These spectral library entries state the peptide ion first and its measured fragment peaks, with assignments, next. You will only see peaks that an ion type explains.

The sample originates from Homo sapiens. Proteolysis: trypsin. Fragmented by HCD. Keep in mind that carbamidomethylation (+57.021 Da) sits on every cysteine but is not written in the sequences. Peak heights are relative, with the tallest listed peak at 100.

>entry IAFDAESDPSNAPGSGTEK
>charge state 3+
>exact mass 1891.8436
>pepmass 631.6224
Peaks
120.081/10 (Imm-F); 129.102/5 (y1-H2O); 147.113/4 (y1); 157.133/11 (a2); 185.128/15 (b2); 201.087/4 (internal AE);
263.102/6 (internal FD); 281.124/8 (internal PSN-H2O); 299.135/9 (internal PSN); 334.140/10 (internal AFD); 338.169/29 (y7 2+); 370.172/7 (internal PSNA);
405.177/6 (internal AFDA); 434.223/4 (y4); 447.224/4 (b4); 463.182/4 (internal FDAE); 514.239/6 (y11-NH3 2+); 521.256/6 (y5);
522.750/7 (y11 2+); 529.224/5 (internal PGSGTE); 578.277/16 (y6); 657.319/9 (y7-H2O); 675.330/100 (y7); 746.367/14 (y8);
831.344/5 (b8-H2O); 849.360/16 (b8); 860.409/11 (y9); 947.441/6 (y10); 1015.432/5 (b10-H2O); 1027.475/5 (y11-NH3);
1044.493/7 (y11)
END
Confidence in the match: confident, 99%

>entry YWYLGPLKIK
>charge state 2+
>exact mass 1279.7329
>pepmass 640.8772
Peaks
129.103/11 (y1-H2O); 130.087/4 (y1-NH3); 136.076/38 (Imm-Y); 147.113/6 (y1); 155.082/4 (internal GP); 159.092/9 (Imm-W);
260.199/5 (y2); 268.166/7 (internal LGP); 322.156/61 (a2); 339.240/7 (internal PLK); 350.151/78 (b2); 381.252/4 (internal LGPL);
388.294/7 (y3); 396.262/10 (internal GPLK); 513.215/16 (b3); 559.341/9 (y9 2+); 598.431/16 (y5); 655.452/61 (y6);
768.539/44 (y7); 931.601/100 (y8); 1117.678/6 (y9)
END
Confidence in the match: confident, 99%